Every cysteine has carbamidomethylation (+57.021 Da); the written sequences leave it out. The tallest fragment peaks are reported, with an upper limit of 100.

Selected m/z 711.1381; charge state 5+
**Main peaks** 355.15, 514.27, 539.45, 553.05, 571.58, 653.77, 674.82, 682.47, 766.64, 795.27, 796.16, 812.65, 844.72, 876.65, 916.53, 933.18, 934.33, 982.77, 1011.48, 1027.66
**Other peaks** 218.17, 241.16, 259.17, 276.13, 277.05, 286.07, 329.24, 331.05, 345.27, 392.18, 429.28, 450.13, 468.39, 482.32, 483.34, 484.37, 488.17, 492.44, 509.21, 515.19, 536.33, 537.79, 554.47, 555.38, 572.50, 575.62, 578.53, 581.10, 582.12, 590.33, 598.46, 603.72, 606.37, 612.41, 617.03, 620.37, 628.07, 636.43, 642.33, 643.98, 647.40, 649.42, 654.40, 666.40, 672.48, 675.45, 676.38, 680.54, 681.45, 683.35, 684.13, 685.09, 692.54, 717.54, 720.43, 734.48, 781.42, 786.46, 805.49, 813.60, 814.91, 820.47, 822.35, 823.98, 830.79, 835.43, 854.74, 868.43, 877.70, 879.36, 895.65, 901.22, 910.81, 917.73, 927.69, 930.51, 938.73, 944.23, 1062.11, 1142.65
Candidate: FQSSAVMALQEASEAYLVGLFEDTNLCAIHAK + a potassium ion in place of a proton (+37.956 Da) (site open) - 90%
Annotated peaks:
| m/z | ion |
|---|---|
| 218.17 | y2 |
| 276.13 | b2 |
| 355.15 | y3 |
| 468.39 | y4 |
| 539.45 | y5 |
| 620.37 | b6 |
| 766.64 | y13 2+ |
| 812.65 | y7 |
| 813.60 | y7 13C |
| 822.35 | b8 |
| 844.72 | y15 2+ |
| 876.65 | b16 2+ |
| 901.22 | y16 2+ |
| 933.18 | b17 2+ |
| 982.77 | y17 2+ or b18 2+ |
| 1027.66 | y9 |
| 1142.65 | y10 |

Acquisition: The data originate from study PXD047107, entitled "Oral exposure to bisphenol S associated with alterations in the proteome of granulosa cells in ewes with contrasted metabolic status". The sample was obtained from Ovis aries. Experimental condition: strain: Ile-de-France; material: granulosa cells from preovulatory follicles; fraction: gel band 3. Proteins were proteolysed with trypsin. These spectra were measured on LTQ Orbitrap Velos. Fragments were measured at unit resolution, so match them within 0.5 m/z.